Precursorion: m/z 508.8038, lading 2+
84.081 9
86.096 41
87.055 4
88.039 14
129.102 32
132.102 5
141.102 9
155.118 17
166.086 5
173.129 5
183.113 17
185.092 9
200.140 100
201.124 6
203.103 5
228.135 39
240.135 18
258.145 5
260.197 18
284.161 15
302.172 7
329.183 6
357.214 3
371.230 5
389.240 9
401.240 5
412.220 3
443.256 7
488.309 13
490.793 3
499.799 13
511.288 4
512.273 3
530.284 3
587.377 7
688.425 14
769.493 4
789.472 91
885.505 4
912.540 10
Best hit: NITTVVEKL
Confidence: 99%
Close rivals: none found
Modified residues: none; Monoisotopic mass: 1015.5914 Da; Error: +1.7 ppm; Matched intensity: 83%; From protein: Exocyst complex component 6 (EXOC6, Q8TAG9); Position in protein: 124-132; Taxon: Homo sapiens; Observed mass: 1015.593 Da
Labelled peaks:
84.081 imm K-NH3
86.096 imm L/I
87.055 a1+
132.102 y1+
173.129 TV-CO internal
183.113 TV-H2O internal
185.092 TT-H2O internal
200.140 a2+
201.124 TV internal
203.103 TT internal
228.135 b2+
240.135 EK-H2O internal
258.145 EK internal
260.197 y2+
284.161 TTV-H2O internal
302.172 TTV internal
329.183 b3+
357.214 VEK internal
371.230 y3-H2O+
389.240 y3+
401.240 TTVV internal
412.220 b4-H2O+
443.256 b8++
488.309 y4+
499.799 p-H2O++
511.288 b5-H2O+
512.273 b5-NH3+
587.377 y5+
688.425 y6+
789.472 y7+
885.505 b8+

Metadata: In terms of species, the sample is from Homo sapiens. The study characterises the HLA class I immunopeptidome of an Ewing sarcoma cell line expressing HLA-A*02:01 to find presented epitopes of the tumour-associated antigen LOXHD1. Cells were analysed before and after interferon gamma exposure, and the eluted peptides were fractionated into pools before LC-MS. The peptides were measured without protease digestion. The spectra come from Orbitrap Fusion, and fragmentation was by HCD.